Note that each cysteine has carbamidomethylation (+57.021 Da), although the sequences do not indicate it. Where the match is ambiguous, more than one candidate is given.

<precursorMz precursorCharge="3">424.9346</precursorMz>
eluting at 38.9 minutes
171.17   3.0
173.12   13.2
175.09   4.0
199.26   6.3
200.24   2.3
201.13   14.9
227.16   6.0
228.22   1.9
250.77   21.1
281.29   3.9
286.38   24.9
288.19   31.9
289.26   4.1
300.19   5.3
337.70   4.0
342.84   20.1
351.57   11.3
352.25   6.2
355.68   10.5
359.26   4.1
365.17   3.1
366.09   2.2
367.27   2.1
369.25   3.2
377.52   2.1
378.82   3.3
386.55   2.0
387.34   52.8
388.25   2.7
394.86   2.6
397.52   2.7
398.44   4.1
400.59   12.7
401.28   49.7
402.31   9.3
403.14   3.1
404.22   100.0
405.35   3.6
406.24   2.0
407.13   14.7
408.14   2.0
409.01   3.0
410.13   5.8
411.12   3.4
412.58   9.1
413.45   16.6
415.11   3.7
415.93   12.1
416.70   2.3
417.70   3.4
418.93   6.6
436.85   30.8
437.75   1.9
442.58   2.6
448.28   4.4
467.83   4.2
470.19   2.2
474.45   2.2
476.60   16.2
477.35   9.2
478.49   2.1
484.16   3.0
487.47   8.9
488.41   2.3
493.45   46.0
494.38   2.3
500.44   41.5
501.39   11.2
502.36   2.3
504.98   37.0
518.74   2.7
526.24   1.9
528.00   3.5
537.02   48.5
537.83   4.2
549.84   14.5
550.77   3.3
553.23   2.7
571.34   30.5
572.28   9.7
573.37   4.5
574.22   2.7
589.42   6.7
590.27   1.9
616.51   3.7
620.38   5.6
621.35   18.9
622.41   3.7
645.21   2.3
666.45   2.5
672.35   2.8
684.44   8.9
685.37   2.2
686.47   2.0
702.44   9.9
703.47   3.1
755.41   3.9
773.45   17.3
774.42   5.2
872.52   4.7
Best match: SLVTSTLAVLLR - 99%
Calculated monoisotopic mass: 1271.7813 Da | Mass error: +0.5 ppm | Cleavages seen: 7 of 11 | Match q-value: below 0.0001 | Order not shown by the fragments: S1-L2, T4-T6, V9-L10
What each peak is: y1 175.09 | y2 288.19 | y4 500.44 | y4 2+ 250.77 | y5 571.34 | y6 684.44 | y9 2+ 487.47 | y10 2+ 537.02 | b2 201.13 | b3 300.19 | b6 589.42 | b7 702.44 | b7 2+ 351.57 | b8 773.45 | b8 2+ 387.34 | b10 2+ 493.45 | b11 2+ 549.84 | a2 173.12 | y5 2+ or b6-H2O 2+ 286.38 | y6 2+ or b7-H2O 2+ 342.84 | y3 or b4 401.28 | y8 2+ or b9 2+ 436.85 | y4 isotope 501.39 | y5 isotope 572.28 | b6 isotope 590.27 | y6 isotope 685.37 | b7 isotope 703.47 | b8 isotope 774.42

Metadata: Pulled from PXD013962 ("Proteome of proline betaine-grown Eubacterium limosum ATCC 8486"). Sample species: Eubacterium limosum. The enzyme used for digestion was trypsin. Instrument = Orbitrap Fusion. MS2 resolution: low (0.5 m/z tolerance).